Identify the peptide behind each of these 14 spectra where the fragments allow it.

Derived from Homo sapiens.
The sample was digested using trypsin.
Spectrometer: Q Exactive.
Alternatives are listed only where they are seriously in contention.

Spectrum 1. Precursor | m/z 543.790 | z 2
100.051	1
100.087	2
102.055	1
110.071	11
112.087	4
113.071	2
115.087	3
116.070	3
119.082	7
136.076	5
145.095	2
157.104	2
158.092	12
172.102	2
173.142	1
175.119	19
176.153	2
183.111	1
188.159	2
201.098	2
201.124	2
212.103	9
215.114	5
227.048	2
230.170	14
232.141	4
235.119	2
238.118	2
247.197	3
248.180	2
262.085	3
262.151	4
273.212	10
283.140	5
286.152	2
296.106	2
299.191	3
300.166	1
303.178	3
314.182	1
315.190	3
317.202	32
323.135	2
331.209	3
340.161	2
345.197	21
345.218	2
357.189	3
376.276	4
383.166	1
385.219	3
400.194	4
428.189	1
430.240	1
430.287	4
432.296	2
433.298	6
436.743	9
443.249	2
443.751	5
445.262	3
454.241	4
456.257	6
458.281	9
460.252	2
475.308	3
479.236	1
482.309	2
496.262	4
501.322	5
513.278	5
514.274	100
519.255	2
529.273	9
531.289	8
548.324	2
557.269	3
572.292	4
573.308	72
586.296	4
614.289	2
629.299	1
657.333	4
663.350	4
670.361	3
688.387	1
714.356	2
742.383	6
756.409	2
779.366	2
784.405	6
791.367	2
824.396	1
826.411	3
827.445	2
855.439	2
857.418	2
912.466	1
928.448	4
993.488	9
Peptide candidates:
1. [+229.1629]-DLDPNAGR, very strong
Mods: a TMT 6/10/11-plex tag on the N-terminus; Calculated monoisotopic mass: 1085.5668 Da; Bonds covered: 7 of 7; Source protein: Protein unc-119 homolog A (UNC119, Q13432); Residues the ladder does not order: none
Assigned peaks:
ion	m/z
y1	175.119
y2	232.141
y3	303.178
y5	514.274
y6	629.299
y7	742.383
b1	345.197
b2	458.281
b3	573.308
b4	670.361
b5	784.405
b6	855.439
b7	912.466
y1-NH3	158.092
y2-NH3	215.114
y3-NH3	286.152
y4-NH3	400.194
a1	317.202
a2	430.287
a5	756.409
a6	827.445
internal PN	212.103
internal PNA	283.140
internal PNAG	340.161
imm(R-NH3)	112.087
intact tag	230.170

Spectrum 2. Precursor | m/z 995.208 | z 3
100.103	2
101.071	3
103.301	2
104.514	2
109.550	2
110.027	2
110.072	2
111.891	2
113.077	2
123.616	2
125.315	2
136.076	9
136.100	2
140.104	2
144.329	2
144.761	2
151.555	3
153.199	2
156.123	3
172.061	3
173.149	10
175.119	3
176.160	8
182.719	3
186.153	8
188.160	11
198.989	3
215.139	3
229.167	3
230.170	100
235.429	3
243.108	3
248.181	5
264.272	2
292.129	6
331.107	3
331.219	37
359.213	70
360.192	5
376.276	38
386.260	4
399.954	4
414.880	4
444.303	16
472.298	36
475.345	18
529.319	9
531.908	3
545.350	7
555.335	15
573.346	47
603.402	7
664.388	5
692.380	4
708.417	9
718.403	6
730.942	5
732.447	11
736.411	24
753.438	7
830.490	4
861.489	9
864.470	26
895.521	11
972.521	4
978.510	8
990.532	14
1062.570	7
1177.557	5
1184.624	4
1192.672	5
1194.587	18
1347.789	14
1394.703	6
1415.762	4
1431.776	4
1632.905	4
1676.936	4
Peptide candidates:
1. [+229.1629]-ELTYQNTDLSEIK[+229.1629]EEEQVK[+229.1629], very strong
Mods: a TMT 6/10/11-plex tag on the N-terminus, a TMT 6/10/11-plex tag on K13 and a TMT 6/10/11-plex tag on K19; Calculated monoisotopic mass: 2982.6006 Da; Bonds covered: 17 of 18; Source protein: Leucine-rich repeat flightless-interacting protein 1 (LRRFIP1, Q32MZ4); Residues the ladder does not order: T7-D8
Assigned peaks:
ion	m/z
y1	376.276
y2	475.345
y3	603.402
y4	732.447
y5	861.489
y6	990.532
y7	1347.789
y8^2	730.942
y10	1676.936
y11^2	895.521
b1	359.213
b2	472.298
b3	573.346
b4	736.411
b5	864.470
b6	978.510
b8	1194.587
b10	1394.703
y6-H2O	972.521
b3-H2O	555.335
b4-H2O	718.403
b8-NH3	1177.557
a1	331.219
a2	444.303
a3	545.350
a4	708.417
internal LT	215.139
internal QN	243.108
internal YQ	292.129
imm(Q)	101.071
imm(Y)	136.076
intact tag	230.170

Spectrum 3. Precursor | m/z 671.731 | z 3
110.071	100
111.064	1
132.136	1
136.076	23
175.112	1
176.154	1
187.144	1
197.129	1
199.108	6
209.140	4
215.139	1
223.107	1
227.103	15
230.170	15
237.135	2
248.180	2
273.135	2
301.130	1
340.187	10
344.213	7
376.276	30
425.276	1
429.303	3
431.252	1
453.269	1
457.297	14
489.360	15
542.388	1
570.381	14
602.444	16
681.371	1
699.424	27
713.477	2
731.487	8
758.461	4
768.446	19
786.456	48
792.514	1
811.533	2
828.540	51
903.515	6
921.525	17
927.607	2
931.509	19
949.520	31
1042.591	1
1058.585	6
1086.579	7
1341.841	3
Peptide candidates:
1. [+229.1629]-NLLESYHVPELIK[+229.1629], very strong
Mods: a TMT 6/10/11-plex tag on the N-terminus and a TMT 6/10/11-plex tag on K13; Calculated monoisotopic mass: 2012.1712 Da; Bonds covered: 12 of 12; Source protein: Leucine-rich PPR motif-containing protein, mitochondrial (LRPPRC, P42704); Residues the ladder does not order: none
Assigned peaks:
ion	m/z
y1	376.276
y2	489.360
y3	602.444
y4	731.487
y5	828.540
y6	927.607
b1	344.213
b2	457.297
b3	570.381
b4	699.424
b5	786.456
b6	949.520
b7	1086.579
y4-H2O	713.477
b5-H2O	768.446
b6-H2O	931.509
a2	429.303
a3	542.388
a5	758.461
a6	921.525
a7	1058.585
internal VP	197.129
internal PE-CO	199.108
internal HV-CO	209.140
internal PE	227.103
internal HV	237.135
internal YH-CO	273.135
internal YH	301.130
internal PEL	340.187
internal PELI	453.269
imm(H)	110.071
imm(Y)	136.076
intact tag	230.170

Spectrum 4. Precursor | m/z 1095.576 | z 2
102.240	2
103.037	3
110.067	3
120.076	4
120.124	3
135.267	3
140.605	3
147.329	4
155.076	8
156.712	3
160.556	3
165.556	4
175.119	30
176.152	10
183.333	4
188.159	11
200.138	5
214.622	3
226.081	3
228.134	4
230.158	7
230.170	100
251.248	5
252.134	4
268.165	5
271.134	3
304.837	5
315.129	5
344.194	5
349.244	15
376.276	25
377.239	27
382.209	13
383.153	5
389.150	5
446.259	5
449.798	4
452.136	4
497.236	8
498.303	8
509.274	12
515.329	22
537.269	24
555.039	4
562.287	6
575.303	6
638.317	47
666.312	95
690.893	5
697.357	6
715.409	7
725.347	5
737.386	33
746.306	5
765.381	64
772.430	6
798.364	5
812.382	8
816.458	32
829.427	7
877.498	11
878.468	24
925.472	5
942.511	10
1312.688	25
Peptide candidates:
1. [+229.1629]-FC[+57.0215]EVIPGLNDTAENLLR, very strong
Mods: a TMT 6/10/11-plex tag on the N-terminus and carbamidomethylation on C2; Calculated monoisotopic mass: 2189.1353 Da; Bonds covered: 9 of 16; Source protein: Inositol-3-phosphate synthase 1 (ISYNA1, Q9NPH2); Residues the ladder does not order: P6-D10, A12-E13, N14-L16
Assigned peaks:
ion	m/z
y1	175.119
y4	515.329
y6	715.409
y7	816.458
y12	1312.688
b1	377.239
b2	537.269
b3	666.312
b4	765.381
b5	878.468
y4-NH3	498.303
a1	349.244
a2	509.274
a3	638.317
a4	737.386
internal LN-CO	200.138
internal LN	228.134
internal IPG	268.165
internal AEN	315.129
internal PGLN	382.209
internal C[+57.0215]EV	389.150
internal PGLND	497.236
intact tag	230.170

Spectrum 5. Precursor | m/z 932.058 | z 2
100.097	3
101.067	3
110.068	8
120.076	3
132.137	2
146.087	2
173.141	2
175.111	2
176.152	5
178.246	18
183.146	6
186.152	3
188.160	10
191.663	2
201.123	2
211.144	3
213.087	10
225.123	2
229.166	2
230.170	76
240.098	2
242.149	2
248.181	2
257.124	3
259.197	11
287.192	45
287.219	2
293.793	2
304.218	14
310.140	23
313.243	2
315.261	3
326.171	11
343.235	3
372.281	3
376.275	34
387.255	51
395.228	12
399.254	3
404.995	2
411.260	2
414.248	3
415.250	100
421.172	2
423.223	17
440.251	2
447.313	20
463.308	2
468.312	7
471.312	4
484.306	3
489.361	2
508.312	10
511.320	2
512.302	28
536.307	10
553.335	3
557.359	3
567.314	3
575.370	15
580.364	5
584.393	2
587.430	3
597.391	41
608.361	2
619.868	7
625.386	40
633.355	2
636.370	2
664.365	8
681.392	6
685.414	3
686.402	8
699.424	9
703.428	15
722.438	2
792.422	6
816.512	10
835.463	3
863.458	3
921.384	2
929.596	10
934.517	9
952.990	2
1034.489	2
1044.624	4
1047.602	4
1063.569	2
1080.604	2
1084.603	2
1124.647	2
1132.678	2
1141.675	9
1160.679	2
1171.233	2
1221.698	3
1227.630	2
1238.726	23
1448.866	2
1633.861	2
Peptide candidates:
1. [+229.1629]-GQPLPPDLLQQAK[+229.1629], very strong
Mods: a TMT 6/10/11-plex tag on the N-terminus and a TMT 6/10/11-plex tag on K13; Calculated monoisotopic mass: 1862.1031 Da; Bonds covered: 12 of 12; Source protein: Multifunctional protein CAD (CAD, P27708); Residues the ladder does not order: none
Assigned peaks:
ion	m/z
y1	376.275
y2	447.313
y3	575.370
y4	703.428
y5	816.512
y6	929.596
y7	1044.624
y8	1141.675
y9	1238.726
y9^2	619.868
y11	1448.866
b1	287.192
b2	415.250
b3	512.302
b4	625.386
b5	722.438
b7	934.517
b8	1047.602
b9	1160.679
y3-H2O	557.359
y4-H2O	685.414
y4-NH3	686.402
y8-NH3	1124.647
y9-NH3	1221.698
b4-NH3	608.361
a1	259.197
a2	387.255
a3	484.306
a4	597.391
internal PL	211.144
internal PD	213.087
internal LQ	242.149
internal QQ	257.124
internal PPD	310.140
internal PDL	326.171
internal LPPD	423.223
internal PPDLL	536.307
internal PDLLQ	567.314
internal PLPPDL	633.355
internal PPDLLQ	664.365
intact tag	230.170

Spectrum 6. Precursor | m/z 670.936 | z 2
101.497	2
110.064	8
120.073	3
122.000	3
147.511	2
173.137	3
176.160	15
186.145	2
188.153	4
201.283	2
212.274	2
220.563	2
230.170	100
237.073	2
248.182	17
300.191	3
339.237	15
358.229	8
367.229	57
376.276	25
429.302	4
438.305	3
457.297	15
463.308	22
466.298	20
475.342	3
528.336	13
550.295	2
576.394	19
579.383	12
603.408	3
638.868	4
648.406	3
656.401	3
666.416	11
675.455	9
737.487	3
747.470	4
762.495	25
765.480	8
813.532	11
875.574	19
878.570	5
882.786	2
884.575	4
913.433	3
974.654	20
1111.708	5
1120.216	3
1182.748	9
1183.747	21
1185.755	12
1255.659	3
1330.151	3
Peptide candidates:
1. [+229.1629]-HVLSVLSK[+229.1629], very strong
Mods: a TMT 6/10/11-plex tag on the N-terminus and a TMT 6/10/11-plex tag on K8; Calculated monoisotopic mass: 1339.8593 Da; Bonds covered: 7 of 7; Source protein: Glutathione synthetase (GSS, P48637); Residues the ladder does not order: none
Assigned peaks:
ion	m/z
y1	376.276
y2	463.308
y3	576.394
y4	675.455
y5	762.495
y6	875.574
y7	974.654
b1	367.229
b2	466.298
b3	579.383
b4	666.416
b5	765.480
b6	878.570
b4-H2O	648.406
b5-H2O	747.470
a1	339.237
a2	438.305
a5	737.487
internal VLS	300.191
intact tag	230.170

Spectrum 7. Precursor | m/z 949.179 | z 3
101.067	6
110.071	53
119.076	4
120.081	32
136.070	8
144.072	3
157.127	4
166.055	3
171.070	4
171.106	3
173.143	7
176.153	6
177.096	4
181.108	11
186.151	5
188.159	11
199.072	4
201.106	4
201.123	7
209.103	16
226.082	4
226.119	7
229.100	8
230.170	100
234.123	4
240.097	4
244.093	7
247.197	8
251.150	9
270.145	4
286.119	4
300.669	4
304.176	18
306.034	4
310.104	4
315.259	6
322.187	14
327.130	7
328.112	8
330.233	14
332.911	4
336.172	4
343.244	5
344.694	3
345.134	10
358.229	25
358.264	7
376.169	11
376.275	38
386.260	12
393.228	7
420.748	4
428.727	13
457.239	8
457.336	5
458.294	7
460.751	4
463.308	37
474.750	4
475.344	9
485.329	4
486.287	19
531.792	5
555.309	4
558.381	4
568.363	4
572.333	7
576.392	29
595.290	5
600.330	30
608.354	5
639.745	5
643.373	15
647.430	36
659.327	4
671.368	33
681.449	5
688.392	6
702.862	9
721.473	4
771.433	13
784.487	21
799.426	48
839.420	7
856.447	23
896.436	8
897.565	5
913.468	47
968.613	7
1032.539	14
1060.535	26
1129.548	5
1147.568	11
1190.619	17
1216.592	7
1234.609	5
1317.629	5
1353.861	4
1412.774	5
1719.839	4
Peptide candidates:
1. [+229.1629]-QQNAQGGFSSTQDTVVALHALSK[+229.1629], very strong
Mods: a TMT 6/10/11-plex tag on the N-terminus and a TMT 6/10/11-plex tag on K23; Calculated monoisotopic mass: 2844.5136 Da; Bonds covered: 17 of 22; Source protein: Alpha-2-macroglobulin (A2M, P01023); Residues the ladder does not order: T11-V16
Assigned peaks:
ion	m/z
y1	376.275
y2	463.308
y3	576.392
y4	647.430
y5	784.487
y6	897.565
y7	968.613
b1	358.229
b2	486.287
b3	600.330
b4	671.368
b5	799.426
b6	856.447
b7	913.468
b8	1060.535
b9	1147.568
b10	1234.609
y1-H2O	358.264
y3-H2O	558.381
b6-NH3	839.420
b7-NH3	896.436
b9-H2O	1129.548
b10-H2O	1216.592
b11-H2O	1317.629
a1	330.233
a2	458.294
a3	572.333
a4	643.373
a5	771.433
a8	1032.539
internal HA-CO	181.108
internal TV	201.123
internal HA	209.103
internal QD	244.093
internal LH	251.150
internal ALH	322.187
internal ALHA	393.228
imm(H)	110.071
imm(F)	120.081
intact tag	230.170

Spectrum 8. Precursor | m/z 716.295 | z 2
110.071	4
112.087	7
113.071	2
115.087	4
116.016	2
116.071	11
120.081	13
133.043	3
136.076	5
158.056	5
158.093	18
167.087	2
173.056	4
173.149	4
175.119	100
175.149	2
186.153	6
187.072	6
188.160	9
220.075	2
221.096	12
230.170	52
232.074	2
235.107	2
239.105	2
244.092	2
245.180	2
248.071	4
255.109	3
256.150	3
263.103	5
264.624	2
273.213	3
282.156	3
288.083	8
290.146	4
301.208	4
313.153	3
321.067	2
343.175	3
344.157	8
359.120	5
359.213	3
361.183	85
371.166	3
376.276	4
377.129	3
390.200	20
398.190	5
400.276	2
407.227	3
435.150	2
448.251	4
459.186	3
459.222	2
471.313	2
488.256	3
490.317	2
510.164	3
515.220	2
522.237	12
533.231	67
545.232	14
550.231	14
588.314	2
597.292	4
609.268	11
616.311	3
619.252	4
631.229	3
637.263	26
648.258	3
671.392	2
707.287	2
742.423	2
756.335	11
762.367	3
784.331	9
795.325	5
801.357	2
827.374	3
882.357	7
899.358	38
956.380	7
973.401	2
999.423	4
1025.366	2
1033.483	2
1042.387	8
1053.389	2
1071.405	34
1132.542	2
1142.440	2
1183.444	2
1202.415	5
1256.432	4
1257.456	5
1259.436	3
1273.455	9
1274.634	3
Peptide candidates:
1. [+229.1629]-C[+57.0215]C[+57.0215]SFDGDADR, very strong
Mods: a TMT 6/10/11-plex tag on the N-terminus, carbamidomethylation on C1 and carbamidomethylation on C2; Calculated monoisotopic mass: 1430.5758 Da; Bonds covered: 9 of 9; Source protein: Phosphoacetylglucosamine mutase (PGM3, O95394); Residues the ladder does not order: none
Assigned peaks:
ion	m/z
y1	175.119
y2	290.146
y3	361.183
y5	533.231
y6	648.258
y7	795.325
y8	882.357
y9	1042.387
b1	390.200
b2	550.231
b3	637.263
b4	784.331
b5	899.358
b6	956.380
b7	1071.405
b8	1142.440
y1-NH3	158.093
y3-H2O	343.175
y3-NH3	344.157
y4-NH3	459.186
y5-H2O	515.220
y6-NH3	631.229
y9-NH3	1025.366
b3-H2O	619.252
b7-H2O	1053.389
a2	522.237
a3	609.268
a4	756.335
p-H2O^2	707.287
internal DG	173.056
internal DA	187.072
internal C[+57.0215]S-CO	220.075
internal SF	235.107
internal GDA	244.092
internal C[+57.0215]S	248.071
internal FD	263.103
internal DGD	288.083
internal DGDA	359.120
internal FDGD	435.150
internal C[+57.0215]SFD	510.164
imm(R-NH3)	112.087
imm(F)	120.081
imm(C(cam))	133.043
intact tag	230.170

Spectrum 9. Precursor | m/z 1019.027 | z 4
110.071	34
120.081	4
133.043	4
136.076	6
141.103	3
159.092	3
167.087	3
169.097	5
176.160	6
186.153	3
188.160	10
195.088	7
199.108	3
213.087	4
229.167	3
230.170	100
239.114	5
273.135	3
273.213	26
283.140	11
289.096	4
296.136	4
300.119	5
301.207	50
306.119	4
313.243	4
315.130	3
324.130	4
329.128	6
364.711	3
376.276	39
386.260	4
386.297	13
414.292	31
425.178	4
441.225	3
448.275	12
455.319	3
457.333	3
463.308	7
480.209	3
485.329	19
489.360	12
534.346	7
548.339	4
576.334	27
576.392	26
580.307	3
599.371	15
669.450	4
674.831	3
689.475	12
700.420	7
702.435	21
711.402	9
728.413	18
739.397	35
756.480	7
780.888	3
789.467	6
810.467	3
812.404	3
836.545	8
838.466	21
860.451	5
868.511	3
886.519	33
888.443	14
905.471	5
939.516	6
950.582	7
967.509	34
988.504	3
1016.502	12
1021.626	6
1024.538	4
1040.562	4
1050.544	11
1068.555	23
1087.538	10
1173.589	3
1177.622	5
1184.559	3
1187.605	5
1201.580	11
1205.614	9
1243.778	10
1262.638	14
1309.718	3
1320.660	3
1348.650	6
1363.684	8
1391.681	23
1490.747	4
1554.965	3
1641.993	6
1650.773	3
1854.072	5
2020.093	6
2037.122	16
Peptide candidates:
1. [+229.1629]-AFQYVETHGEVC[+57.0215]PANWTPDSPTIK[+229.1629]PSPAASK[+229.1629], very strong
Mods: a TMT 6/10/11-plex tag on the N-terminus, carbamidomethylation on C12, a TMT 6/10/11-plex tag on K24 and a TMT 6/10/11-plex tag on K31; Calculated monoisotopic mass: 4072.0973 Da; Bonds covered: 22 of 30; Source protein: Thioredoxin-dependent peroxide reductase, mitochondrial (PRDX3, P30048); Residues the ladder does not order: P13-T17, P18-D19, P21-I23, P27-A28
Assigned peaks:
ion	m/z
y1	376.276
y2	463.308
y3	534.346
y5	702.435
y6	789.467
y7	886.519
y8	1243.778
y11	1554.965
y12	1641.993
y14	1854.072
b1	301.207
b2	448.275
b3	576.334
b4	739.397
b5	838.466
b6	967.509
b7	1068.555
b8	1205.614
b9	1262.638
b10	1391.681
b11	1490.747
b12	1650.773
y7-H2O	868.511
b7-H2O	1050.544
b8-H2O	1187.605
a1	273.213
a3	548.339
a4	711.402
a5	810.467
a6	939.516
a7	1040.562
a8	1177.622
a10	1363.684
internal PA-CO	141.103
internal PA	169.097
internal HG	195.088
internal TP	199.108
internal PD	213.087
internal TH	239.114
internal PAN	283.140
internal THG	296.136
internal PDS	300.119
internal HGE-H2O	306.119
internal HGE	324.130
internal C[+57.0215]PA	329.128
internal ETHG	425.178
internal K[+229.1629]P	455.319
internal PTIK[+229.1629]	669.450
imm(H)	110.071
imm(F)	120.081
imm(C(cam))	133.043
imm(Y)	136.076
imm(W)	159.092
intact tag	230.170

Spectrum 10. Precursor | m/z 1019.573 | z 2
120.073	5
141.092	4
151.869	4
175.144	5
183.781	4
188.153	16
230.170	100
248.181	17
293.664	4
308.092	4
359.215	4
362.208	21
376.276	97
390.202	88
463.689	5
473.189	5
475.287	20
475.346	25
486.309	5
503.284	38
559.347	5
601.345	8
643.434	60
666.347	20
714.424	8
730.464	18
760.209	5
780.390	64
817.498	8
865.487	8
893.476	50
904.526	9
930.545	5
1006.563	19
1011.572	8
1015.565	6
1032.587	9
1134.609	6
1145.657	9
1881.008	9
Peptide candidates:
1. [+229.1629]-C[+57.0215]IYNLLQSSSPAVK[+229.1629], very strong
Mods: a TMT 6/10/11-plex tag on the N-terminus, carbamidomethylation on C1 and a TMT 6/10/11-plex tag on K14; Calculated monoisotopic mass: 2037.1334 Da; Bonds covered: 12 of 13; Source protein: Coatomer subunit beta (COPB1, P53618); Residues the ladder does not order: P11-A12
Assigned peaks:
ion	m/z
y1	376.276
y2	475.346
y4	643.434
y5	730.464
y6	817.498
y7	904.526
y8	1032.587
y9	1145.657
b1	390.202
b2	503.284
b3	666.347
b4	780.390
b5	893.476
b6	1006.563
b7	1134.609
y8-NH3	1015.565
a1	362.208
a2	475.287
intact tag	230.170

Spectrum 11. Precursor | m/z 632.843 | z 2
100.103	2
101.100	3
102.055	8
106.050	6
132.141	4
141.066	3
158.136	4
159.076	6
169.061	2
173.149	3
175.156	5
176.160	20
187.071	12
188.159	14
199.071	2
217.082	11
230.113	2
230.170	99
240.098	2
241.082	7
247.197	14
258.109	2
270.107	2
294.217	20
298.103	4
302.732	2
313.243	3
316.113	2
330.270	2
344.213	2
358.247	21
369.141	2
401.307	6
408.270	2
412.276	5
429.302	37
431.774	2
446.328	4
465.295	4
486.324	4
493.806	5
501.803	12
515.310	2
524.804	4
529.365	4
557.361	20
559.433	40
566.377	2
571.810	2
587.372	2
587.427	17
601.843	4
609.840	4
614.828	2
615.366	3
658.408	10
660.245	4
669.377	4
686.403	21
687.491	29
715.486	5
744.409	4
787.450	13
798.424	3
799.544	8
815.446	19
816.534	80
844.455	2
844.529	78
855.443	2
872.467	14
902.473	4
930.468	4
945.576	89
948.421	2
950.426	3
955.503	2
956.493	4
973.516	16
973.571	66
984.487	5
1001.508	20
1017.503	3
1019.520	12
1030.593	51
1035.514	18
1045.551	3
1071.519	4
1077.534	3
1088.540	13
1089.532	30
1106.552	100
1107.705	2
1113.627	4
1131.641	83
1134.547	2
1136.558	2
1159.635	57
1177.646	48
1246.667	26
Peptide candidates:
1. [+229.1629]-K[+229.1629]QEEGES, very strong
Mods: a TMT 6/10/11-plex tag on the N-terminus and a TMT 6/10/11-plex tag on K1; Calculated monoisotopic mass: 1263.6712 Da; Bonds covered: 6 of 6; Residues the ladder does not order: none
Assigned peaks:
ion	m/z
y1	106.050
b1	587.427
b2	715.486
b3	844.529
b4	973.571
b5	1030.593
b6	1159.635
y2-H2O	217.082
y6-H2O	660.245
b6-NH3^2	571.810
a1	559.433
a2	687.491
a3	816.534
a4	945.576
a6	1131.641
internal EEG-H2O	298.103
internal EEG	316.113
imm(E)	102.055
intact tag	230.170

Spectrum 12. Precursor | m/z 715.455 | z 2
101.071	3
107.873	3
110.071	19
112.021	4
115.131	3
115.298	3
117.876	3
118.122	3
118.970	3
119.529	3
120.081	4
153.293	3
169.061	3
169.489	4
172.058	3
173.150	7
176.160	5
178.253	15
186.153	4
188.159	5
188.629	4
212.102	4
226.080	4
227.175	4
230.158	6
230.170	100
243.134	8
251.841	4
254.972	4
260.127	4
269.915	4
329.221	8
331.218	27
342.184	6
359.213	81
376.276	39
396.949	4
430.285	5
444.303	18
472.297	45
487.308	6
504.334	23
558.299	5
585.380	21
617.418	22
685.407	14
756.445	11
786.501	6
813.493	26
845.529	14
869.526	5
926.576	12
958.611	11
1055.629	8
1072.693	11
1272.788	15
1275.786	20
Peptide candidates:
1. [+229.1629]-EIIEVLQK[+229.1629], very strong
Mods: a TMT 6/10/11-plex tag on the N-terminus and a TMT 6/10/11-plex tag on K8; Calculated monoisotopic mass: 1428.8958 Da; Bonds covered: 6 of 7; Source protein: Pumilio homolog 3 (PUM3, Q15397); Residues the ladder does not order: E4-V5
Assigned peaks:
ion	m/z
y1	376.276
y2	504.334
y3	617.418
y5	845.529
y6	958.611
b1	359.213
b2	472.297
b3	585.380
b5	813.493
b6	926.576
y2-NH3	487.308
a1	331.218
a2	444.303
internal II	227.175
internal IE	243.134
imm(Q)	101.071
intact tag	230.170

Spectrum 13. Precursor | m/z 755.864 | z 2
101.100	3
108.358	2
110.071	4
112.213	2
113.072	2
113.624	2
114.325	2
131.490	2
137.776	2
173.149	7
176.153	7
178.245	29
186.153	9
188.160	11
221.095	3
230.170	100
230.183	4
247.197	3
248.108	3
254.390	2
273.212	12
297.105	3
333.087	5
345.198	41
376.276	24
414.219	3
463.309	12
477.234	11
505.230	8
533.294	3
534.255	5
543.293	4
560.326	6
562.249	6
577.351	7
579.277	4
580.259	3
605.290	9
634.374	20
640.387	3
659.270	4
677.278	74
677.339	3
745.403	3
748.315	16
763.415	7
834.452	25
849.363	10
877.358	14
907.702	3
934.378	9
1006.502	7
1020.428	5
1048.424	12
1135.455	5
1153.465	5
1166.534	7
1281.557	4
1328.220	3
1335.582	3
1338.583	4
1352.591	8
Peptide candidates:
1. [+229.1629]-DC[+57.0215]GDAEGNSK[+229.1629], very strong
Mods: a TMT 6/10/11-plex tag on the N-terminus, carbamidomethylation on C2 and a TMT 6/10/11-plex tag on K10; Calculated monoisotopic mass: 1509.7135 Da; Bonds covered: 9 of 9; Source protein: mRNA cap guanine-N(7) methyltransferase (RNMT, O43148); Residues the ladder does not order: none
Assigned peaks:
ion	m/z
y1	376.276
y2	463.309
y3	577.351
y4	634.374
y5	763.415
y6	834.452
y8	1006.502
y9	1166.534
b1	345.198
b2	505.230
b3	562.249
b4	677.278
b5	748.315
b6	877.358
b7	934.378
b8	1048.424
b9	1135.455
y3-NH3	560.326
y5-H2O	745.403
b4-H2O	659.270
a2	477.234
a3	534.255
a6	849.363
a8	1020.428
internal C[+57.0215]GD	333.087
intact tag	230.170

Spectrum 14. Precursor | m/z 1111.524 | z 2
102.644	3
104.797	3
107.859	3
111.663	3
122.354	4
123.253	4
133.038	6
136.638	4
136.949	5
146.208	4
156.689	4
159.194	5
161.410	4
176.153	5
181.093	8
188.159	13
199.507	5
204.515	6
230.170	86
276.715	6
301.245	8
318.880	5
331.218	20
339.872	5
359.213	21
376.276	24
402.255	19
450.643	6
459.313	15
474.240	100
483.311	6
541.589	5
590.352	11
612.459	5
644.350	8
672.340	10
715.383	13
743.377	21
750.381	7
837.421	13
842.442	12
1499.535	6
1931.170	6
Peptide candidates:
1. [+229.1629]-EDPTAVAC[+57.0215]TFSC[+57.0215]M[+15.9949]MK[+229.1629], weak
2. [+229.1629]-EDPTAVAC[+57.0215]TFSC[+57.0215]MM[+15.9949]K[+229.1629], weak
These differ only in where the modification sits.
Source protein: Coatomer subunit gamma-1 (COPG1, Q9Y678)
Assigned peaks for the first candidate:
ion	m/z
y1	376.276
b1	359.213
b2	474.240
b4	672.340
b5	743.377
b6	842.442
y3-CH4SO	590.352
y4-CH4SO	750.381
y5-CH4SO	837.421
a1	331.218
a4	644.350
a5	715.383
intact tag	230.170